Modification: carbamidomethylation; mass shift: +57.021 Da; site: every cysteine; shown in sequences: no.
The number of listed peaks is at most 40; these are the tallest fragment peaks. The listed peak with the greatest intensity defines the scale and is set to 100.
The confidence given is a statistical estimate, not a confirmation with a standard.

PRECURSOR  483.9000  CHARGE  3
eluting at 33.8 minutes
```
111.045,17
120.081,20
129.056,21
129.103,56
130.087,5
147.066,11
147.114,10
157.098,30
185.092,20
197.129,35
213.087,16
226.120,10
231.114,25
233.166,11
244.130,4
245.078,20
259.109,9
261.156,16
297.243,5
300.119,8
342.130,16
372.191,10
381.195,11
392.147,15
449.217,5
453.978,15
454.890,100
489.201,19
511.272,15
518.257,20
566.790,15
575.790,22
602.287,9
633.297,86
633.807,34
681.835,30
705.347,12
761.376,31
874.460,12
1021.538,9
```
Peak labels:
147.11 y1 +K
261.16 y2 +N
518.26 y4 +EQ
761.38 y6 +KD
381.20 y6^2+
874.46 y7 +I
1021.54 y8 +F
511.27 y8^2+
575.79 y9^2+ +E
633.30 y10^2+ +D
681.84 y11^2+ +P
454.89 y11^3+
185.09 b2 +SP
300.12 b3 +D
129.10 y1-H2O
130.09 y1-NH3
244.13 y2-NH3
372.19 y3-NH3
566.79 y9-H2O^2+
157.10 a2
213.09 int(PD)
245.08 int(DE)
342.13 int(PDE)
392.15 int(DEF)
489.20 int(PDEF)
602.29 int(PDEFI)
120.08 immonium F
Matches:
1) SPDEFIKDEQNK, firm, 99%
Elemental formula: C62H96N16O24; Calculated mass: 1448.6783 Da; Share of listed intensity explained: 75%; Cleavages seen: 9 of 11; Source protein: N-myc-interactor (NMI, Q13287); Position in protein: 16-27; Precursor neutral mass: 1448.678 Da; Order taken from the database: K7-D8, E9-Q10

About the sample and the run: Source organism: Homo sapiens. These are HCD spectra.